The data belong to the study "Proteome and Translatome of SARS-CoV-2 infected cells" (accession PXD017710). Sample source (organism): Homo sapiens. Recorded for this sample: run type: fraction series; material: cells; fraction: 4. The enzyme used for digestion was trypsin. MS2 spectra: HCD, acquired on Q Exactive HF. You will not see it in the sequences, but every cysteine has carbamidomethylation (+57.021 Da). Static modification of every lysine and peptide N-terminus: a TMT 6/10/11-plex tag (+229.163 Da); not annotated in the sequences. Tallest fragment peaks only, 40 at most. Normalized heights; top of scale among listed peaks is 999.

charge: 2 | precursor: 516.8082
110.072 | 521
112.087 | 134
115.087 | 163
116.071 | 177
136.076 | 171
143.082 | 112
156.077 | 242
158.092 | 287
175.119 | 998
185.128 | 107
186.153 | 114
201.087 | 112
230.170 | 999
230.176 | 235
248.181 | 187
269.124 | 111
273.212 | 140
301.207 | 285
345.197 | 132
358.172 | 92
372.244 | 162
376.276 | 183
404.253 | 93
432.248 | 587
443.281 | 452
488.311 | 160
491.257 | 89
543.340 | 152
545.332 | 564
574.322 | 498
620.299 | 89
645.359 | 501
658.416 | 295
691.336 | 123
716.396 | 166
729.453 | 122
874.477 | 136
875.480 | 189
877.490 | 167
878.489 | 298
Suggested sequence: AMIIAER (confidence 99%)
Molecular formula: C42[13C]4H82N11[15N]O12S
Monoisotopic mass: 1031.6000 Da
Precursor error: +1.7 ppm
Protein match: Small ribosomal subunit protein mS34 (MRPS34, P82930)
Position in protein: 172-178
Measured neutral mass: 1031.602 Da
Order taken from the database: none
Matched peaks: 175.119 y1; 301.207 b1; 432.248 b2; 545.332 b3; 658.416 b4; 729.453 b5; 158.092 y1-NH3; 358.172 y3-NH3; 273.212 a1; 404.253 a2; 112.087 R-NH3 immonium; 230.170 tag ion